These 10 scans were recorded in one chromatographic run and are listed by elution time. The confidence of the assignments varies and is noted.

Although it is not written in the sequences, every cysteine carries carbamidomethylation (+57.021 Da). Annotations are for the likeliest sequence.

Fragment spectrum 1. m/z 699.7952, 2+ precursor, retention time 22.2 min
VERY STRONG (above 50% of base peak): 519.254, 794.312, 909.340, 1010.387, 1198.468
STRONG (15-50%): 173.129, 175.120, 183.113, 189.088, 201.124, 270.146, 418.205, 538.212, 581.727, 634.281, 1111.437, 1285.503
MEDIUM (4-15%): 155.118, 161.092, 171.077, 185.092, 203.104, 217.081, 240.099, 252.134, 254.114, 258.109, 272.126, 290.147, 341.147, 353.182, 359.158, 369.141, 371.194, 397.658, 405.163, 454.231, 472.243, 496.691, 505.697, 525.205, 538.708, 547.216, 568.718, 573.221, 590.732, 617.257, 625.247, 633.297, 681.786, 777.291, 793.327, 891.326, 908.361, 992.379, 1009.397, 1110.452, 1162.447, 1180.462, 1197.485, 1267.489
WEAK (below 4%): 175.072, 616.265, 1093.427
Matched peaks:
y1+ +R 175.120
y2+ +D 290.147
y3+ +Q 418.205
y4+ +T 519.254
y5+ +N(deam) 634.281
y6+ +C 794.312
y6++ 397.658
y7+ +D 909.340
y8+ +T 1010.387
y8++ 505.697
y9+ +T 1111.437
y10+ +S 1198.468
y11+ +S 1285.503
b2+ +LS 201.124
y5-H2O+ 616.265
y5-NH3+ 617.257
y6-NH3+ 777.291
y7-H2O+ 891.326
y8-H2O+ 992.379
y8-H2O++ 496.691
y9-H2O+ 1093.427
y9-H2O++ 547.216
y10-H2O+ 1180.462
y10-H2O++ 590.732
y11-H2O+ 1267.489
b2-H2O+ 183.113
b3-H2O+ 270.146
b4-H2O+ 371.194
b5-H2O+ 472.243
a2+ 173.129
internal-ST-CO 161.092
internal-ST-H2O 171.077
internal-SS 175.072
internal-TT-H2O 185.092
internal-ST 189.088
internal-TT 203.104
internal-TD 217.081
internal-STTD 405.163
Interpretation: LSSTTDCN(deam)TQDR [very strong, 99%]
Matched intensity: 81%

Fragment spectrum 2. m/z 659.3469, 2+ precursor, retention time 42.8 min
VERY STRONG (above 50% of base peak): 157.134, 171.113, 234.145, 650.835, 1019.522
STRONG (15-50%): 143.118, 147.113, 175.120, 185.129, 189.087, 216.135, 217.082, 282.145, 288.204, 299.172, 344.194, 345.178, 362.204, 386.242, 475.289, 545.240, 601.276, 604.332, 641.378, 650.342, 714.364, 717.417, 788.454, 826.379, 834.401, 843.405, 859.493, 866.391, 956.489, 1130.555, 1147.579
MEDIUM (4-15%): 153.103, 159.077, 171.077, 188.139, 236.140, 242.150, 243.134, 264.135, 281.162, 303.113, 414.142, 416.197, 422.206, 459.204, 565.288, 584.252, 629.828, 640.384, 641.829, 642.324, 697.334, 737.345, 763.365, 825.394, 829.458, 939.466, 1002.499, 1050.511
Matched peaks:
y1+ +K 147.113
y2+ +S 234.145
y3+ +Q 362.204
y4+ +I 475.289
y5+ +E 604.332
y6+ +I 717.417
y7+ +A 788.454
y8+ +A 859.493
y9+ +C 1019.522
y10+ +Q 1147.579
b1+ +(ac)-K 171.113
b2+ +Q 299.172
b3+ +C 459.204
b5+ +AA 601.276
b6+ +I 714.364
b7+ +E 843.405
b7++ 422.206
b8+ +I 956.489
y2-H2O+ 216.135
y3-H2O+ 344.194
y3-NH3+ 345.178
y9-NH3+ 1002.499
y10-NH3+ 1130.555
y10-H2O++ 565.288
b2-H2O+ 281.162
b2-NH3+ 282.145
b5-NH3+ 584.252
b6-NH3+ 697.334
b7-H2O+ 825.394
b7-NH3+ 826.379
b8-NH3+ 939.466
a1+ 143.118
precursor-H2O++ 650.342
precursor-NH3++ 650.835
internal-AI-CO 157.134
internal-AI 185.129
internal-IQ 242.150
internal-IE 243.134
internal-CAA 303.113
internal-CAAI 416.197
Interpretation: (ac)-KQCAAIEIQSK [strong, 90%]
Matched intensity: 74%

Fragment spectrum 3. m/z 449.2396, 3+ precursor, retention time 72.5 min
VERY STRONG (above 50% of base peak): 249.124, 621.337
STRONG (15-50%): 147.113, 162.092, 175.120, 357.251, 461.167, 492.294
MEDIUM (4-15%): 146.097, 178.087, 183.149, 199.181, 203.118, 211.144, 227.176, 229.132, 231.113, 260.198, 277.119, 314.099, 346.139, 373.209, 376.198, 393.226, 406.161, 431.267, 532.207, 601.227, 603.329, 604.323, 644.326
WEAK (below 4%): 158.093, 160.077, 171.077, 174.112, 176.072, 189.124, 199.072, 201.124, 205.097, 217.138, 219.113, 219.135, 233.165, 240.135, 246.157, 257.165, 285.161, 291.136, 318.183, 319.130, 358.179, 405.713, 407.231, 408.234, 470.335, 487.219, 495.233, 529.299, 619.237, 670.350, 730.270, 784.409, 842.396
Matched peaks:
y1+ +K 147.113
y2+ +L 260.198
y3+ +P 357.251
y4+ +I 470.335
b2+ +(+26)-FG 231.113
b3+ +D 346.139
b4+ +D 461.167
b5+ +A 532.207
b6+ +S 619.237
b9++ +EKI 495.233
b6-H2O+ 601.227
b7-H2O+ 730.270
a1+ 146.097
a2+ 203.118
Interpretation: (+26)-FGDDASEKIPLK [strong, 90%]
Matched intensity: 20%

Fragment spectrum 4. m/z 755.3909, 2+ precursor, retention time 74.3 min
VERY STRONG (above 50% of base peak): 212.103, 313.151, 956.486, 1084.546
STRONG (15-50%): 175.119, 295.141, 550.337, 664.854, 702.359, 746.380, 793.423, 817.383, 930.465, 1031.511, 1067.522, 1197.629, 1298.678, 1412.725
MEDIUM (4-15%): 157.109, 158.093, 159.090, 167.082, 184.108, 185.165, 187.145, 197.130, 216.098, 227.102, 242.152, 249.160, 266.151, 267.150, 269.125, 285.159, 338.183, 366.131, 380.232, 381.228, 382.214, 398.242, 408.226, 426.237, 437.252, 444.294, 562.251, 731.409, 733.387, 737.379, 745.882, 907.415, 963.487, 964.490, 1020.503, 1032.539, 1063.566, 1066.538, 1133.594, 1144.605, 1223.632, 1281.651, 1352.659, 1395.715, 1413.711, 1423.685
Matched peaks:
y1+ +R 175.119
y2+ +Y 338.183
y3+ +V 437.252
y4+ +I 550.337
y6+ +QD 793.423
y7+ +Y 956.486
y8+ +Q 1084.546
y9+ +I 1197.629
y10+ +T 1298.678
y11+ +N 1412.725
b2+ +PN 212.103
b3+ +T 313.151
b4+ +I 426.237
y1-H2O+ 157.109
y1-NH3+ 158.093
y8-H2O+ 1066.538
y8-NH3+ 1067.522
y10-NH3+ 1281.651
b3-H2O+ 295.141
b4-H2O+ 408.226
a2+ 184.108
a3+ 285.159
a4+ 398.242
precursor-H2O++ 746.380
internal-NT 216.098
internal-IQ 242.152
Interpretation: PNTIQYQDIVYR [strong, 90%]
Matched intensity: 67%

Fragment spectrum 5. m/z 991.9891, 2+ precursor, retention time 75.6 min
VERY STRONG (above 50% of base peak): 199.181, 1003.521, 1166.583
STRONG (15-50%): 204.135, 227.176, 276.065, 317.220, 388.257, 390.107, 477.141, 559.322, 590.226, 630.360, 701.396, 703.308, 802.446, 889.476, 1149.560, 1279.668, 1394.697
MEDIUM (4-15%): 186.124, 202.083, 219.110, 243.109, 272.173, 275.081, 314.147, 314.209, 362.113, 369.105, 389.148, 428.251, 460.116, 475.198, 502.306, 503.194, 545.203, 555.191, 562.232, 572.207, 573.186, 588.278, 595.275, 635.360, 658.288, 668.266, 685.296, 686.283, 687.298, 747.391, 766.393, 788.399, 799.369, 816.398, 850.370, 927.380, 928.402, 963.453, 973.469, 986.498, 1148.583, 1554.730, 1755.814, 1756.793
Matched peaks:
y2+ +GK 204.135
y3+ +L 317.220
y4+ +A 388.257
y6+ +GN 559.322
y7+ +A 630.360
y8+ +A 701.396
y9+ +T 802.446
y10+ +S 889.476
y11+ +N 1003.521
y12+ +Y 1166.583
y13+ +I 1279.668
y14+ +D 1394.697
y15+ +C 1554.730
y17+ +SN 1755.814
b2+ +LL 227.176
b3+ +S 314.209
b4+ +N 428.251
b5+ +C 588.278
b6+ +D 703.308
b7+ +I 816.398
y2-H2O+ 186.124
y11-NH3+ 986.498
y12-H2O+ 1148.583
y12-NH3+ 1149.560
b6-H2O+ 685.296
b6-NH3+ 686.283
b7-NH3+ 799.369
a2+ 199.181
a7+ 788.399
internal-SN 202.083
internal-AGN 243.109
internal-NC 275.081
internal-CD 276.065
internal-AAGN 314.147
internal-SNC 362.113
internal-CDI 389.148
internal-NCD 390.107
internal-LSNC 475.198
internal-SNCD 477.141
internal-NCDI 503.194
Interpretation: LLSNCDIYNSTAAGNALGK with an M+1 precursor [very strong, 99%]
Matched intensity: 82%
Protein's organism: Bombyx mori

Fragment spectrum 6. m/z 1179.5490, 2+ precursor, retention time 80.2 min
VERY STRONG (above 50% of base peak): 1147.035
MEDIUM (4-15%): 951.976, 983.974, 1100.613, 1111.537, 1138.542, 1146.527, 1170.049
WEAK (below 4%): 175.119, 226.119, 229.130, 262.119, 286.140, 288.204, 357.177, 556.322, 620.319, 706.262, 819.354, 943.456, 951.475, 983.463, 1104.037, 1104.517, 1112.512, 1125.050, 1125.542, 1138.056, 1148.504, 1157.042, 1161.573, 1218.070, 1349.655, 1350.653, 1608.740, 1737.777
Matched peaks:
y1+ +R 175.119
y2+ +L 288.204
y5+ +AM(ox)N 620.319
b2+ +FN 262.119
b11+ 1349.655
y5-CH4SO+ 556.322
y8-CH4SO+ 943.456
b11+ iso1 1350.653
Interpretation: FNEPQLTFTRDEEEAM(ox)NLR with an M+2 precursor [moderate, 65%]; else FNEPQ(deam)LTFTRDEEEAM(ox)NLR with an M+1 precursor [very weak, 20%]

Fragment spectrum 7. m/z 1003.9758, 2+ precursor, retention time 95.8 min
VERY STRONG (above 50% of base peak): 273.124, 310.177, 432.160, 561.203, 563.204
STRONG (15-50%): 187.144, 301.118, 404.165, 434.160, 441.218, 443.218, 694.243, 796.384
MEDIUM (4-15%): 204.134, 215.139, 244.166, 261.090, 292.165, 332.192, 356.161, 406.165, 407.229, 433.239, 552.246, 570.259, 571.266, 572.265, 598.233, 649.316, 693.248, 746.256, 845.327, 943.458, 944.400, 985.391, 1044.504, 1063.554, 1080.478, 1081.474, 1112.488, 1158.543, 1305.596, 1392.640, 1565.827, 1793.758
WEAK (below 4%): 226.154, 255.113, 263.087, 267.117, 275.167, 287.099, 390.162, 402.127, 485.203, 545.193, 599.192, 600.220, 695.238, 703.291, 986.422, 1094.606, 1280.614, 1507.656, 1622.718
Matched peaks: no ion series assigned
Interpretation: unidentified

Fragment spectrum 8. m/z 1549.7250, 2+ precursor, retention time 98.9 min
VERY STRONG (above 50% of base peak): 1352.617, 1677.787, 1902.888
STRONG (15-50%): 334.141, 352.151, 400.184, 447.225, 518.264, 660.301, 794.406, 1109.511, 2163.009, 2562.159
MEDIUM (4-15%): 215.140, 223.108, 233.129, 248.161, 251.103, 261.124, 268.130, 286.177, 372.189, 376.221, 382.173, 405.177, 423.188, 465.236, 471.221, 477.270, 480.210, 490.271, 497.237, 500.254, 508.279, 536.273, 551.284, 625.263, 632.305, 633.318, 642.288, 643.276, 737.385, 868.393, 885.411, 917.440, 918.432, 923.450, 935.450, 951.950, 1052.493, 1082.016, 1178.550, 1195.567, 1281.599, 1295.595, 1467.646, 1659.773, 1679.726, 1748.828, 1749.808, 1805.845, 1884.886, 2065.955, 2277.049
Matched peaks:
y2+ +TK 248.161
y3+ +Q 376.221
y4+ +T 477.270
y6+ +PY 737.385
y7+ +G 794.406
y8+ +E 923.450
y9+ +E 1052.493
y10+ +G 1109.511
y11+ +W 1295.595
y12+ +G 1352.617
y13+ +D 1467.646
y15+ +PI 1677.787
y16+ +A 1748.828
y17+ +G 1805.845
y18+ +P 1902.888
y18++ 951.950
y19+ +Y 2065.955
y20+ +P 2163.009
y20++ 1082.016
y21+ +N 2277.049
y24++ +PST 1281.599
b2+ +SY 251.103
b3+ +T 352.151
b4+ +L 465.236
b5+ +A 536.273
b9+ 935.450
b11+ +PY 1195.567
y15-H2O+ 1659.773
y18-H2O+ 1884.886
b3-H2O+ 334.141
b4-H2O+ 447.225
b5-H2O+ 518.264
b9-H2O+ 917.440
b9-NH3+ 918.432
b11-NH3+ 1178.550
a2+ 223.108
a5+ 508.279
internal-TL 215.140
internal-PY-CO 233.129
internal-PY 261.124
internal-TLA 286.177
internal-PSTN 400.184
internal-PSTNP 497.237
internal-PGAPID 551.284
internal-PSTNPY 660.301
Interpretation: SYTLAPSTNPYPGAPIDGWGEEGPYTQTK with an M+1 precursor [very strong, 99%]
Matched intensity: 83%
Protein's organism: Bombyx mori

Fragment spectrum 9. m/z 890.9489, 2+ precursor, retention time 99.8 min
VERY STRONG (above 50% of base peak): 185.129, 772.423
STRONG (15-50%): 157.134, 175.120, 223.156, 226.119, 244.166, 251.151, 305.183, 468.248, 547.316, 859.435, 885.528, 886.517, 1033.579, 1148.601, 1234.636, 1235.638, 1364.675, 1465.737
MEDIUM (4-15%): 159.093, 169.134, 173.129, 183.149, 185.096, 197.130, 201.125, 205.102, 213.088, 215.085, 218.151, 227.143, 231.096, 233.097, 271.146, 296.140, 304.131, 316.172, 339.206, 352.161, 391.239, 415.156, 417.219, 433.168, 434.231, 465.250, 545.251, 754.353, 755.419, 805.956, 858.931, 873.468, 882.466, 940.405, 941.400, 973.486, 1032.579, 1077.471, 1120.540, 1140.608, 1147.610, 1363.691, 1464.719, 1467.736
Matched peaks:
y2+ +AK 218.151
y3+ +S 305.183
y4+ +E 434.231
y5+ +L 547.316
y7+ +PQ 772.423
y9+ +FL 1032.579
y10+ +D 1147.610
y11+ +S 1234.636
y12+ +E 1363.691
y13+ +T 1464.719
b2+ +IA 185.129
b3+ +M 316.172
b4+ +T 417.219
y2-NH3+ 201.125
a2+ 157.134
internal-LPQ 339.206
internal-PQLE 468.248
y9+ iso1 1033.579
y11+ iso1 1235.638
Interpretation: IAMTESDFLPQLESAK with an M+1 precursor [very strong, 99%]
Matched intensity: 43%

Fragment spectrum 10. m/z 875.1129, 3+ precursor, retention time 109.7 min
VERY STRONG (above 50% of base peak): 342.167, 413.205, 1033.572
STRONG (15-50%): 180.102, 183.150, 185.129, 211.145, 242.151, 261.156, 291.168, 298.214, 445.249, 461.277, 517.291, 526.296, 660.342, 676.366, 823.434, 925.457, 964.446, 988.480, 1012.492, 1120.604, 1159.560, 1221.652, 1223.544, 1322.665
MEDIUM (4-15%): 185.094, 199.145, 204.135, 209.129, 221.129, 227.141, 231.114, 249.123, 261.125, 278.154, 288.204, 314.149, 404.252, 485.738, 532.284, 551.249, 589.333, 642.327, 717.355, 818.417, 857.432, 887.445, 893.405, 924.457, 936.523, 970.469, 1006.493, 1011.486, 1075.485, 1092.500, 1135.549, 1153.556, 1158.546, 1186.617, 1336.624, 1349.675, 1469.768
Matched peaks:
y2+ +NK 261.156
y4+ +SI 461.277
y5+ +Q 589.333
y6+ +S 676.366
y7+ +F 823.434
y8+ +I 936.523
y9+ +P 1033.572
y9++ 517.291
y10+ +S 1120.604
y11+ +T 1221.652
y13+ +FT 1469.768
b2+ +AI 185.129
b3+ +L 298.214
b4+ +M(ox) 445.249
b5+ +S 532.284
b7+ +GA 660.342
b9+ +GT 818.417
b11+ +ST 1006.493
b12+ +F 1153.556
b7-H2O+ 642.327
b11-H2O+ 988.480
b12-H2O+ 1135.549
internal-PI-CO 183.150
internal-SP 185.094
internal-PI 211.145
internal-TF-CO 221.129
internal-TF-H2O 231.114
internal-TF 249.123
Interpretation: AILM(ox)SGAGTSTFFTTSPIFSQSINK with an M+1 precursor [very strong, 99%]
Matched intensity: 50%
Protein's organism: Bombyx mori

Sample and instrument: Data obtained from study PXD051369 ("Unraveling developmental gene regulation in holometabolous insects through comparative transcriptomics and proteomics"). The sample was obtained from Bombyx mori. Digested with trypsin. Spectra were acquired by HCD fragmentation; the instrument was Orbitrap Exploris 480.